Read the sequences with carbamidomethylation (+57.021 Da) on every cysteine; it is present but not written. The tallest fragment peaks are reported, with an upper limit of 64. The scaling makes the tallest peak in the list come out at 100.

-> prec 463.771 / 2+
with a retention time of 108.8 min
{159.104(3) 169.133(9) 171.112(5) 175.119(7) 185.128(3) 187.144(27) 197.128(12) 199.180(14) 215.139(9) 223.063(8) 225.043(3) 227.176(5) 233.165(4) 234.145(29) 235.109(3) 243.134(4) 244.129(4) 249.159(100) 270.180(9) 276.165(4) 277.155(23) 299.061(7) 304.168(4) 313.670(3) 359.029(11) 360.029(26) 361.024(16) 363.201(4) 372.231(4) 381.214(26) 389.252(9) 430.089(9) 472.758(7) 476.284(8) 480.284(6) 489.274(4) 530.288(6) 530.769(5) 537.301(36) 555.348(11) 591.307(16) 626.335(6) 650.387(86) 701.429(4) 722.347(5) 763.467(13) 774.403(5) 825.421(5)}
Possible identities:
* YLLGVFSK	near certain
Molecular formula: C46H71N9O11; Protein match: Anthranilate phosphoribosyltransferase (trpD, O66576); Location: 193-200; Organism: Aquifex aeolicus; Stretches of unproven order: S7-K8
Peak annotations:
mz,ion
234.145,y2
381.214,y3
480.284,y4
537.301,y5
650.387,y6
763.467,y7
277.155,b2
363.201,y3-H2O
372.231,b3-H2O
249.159,a2
171.112,internal LG
199.180,internal LL-CO
227.176,internal LL
235.109,internal FS
270.180,internal LGV

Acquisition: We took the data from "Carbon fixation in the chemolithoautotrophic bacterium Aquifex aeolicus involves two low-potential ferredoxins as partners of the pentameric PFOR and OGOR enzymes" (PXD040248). Sample origin: Aquifex aeolicus. Sample conditions: strain: VF5; material: cells; medium: SME mineral medium with thiosulfate under H2/CO2; time: late exponential phase; extract: total protein extract (5% SDS), S-Trap digestion. The peptides result from digestion with trypsin. Setup: Q Exactive, HCD.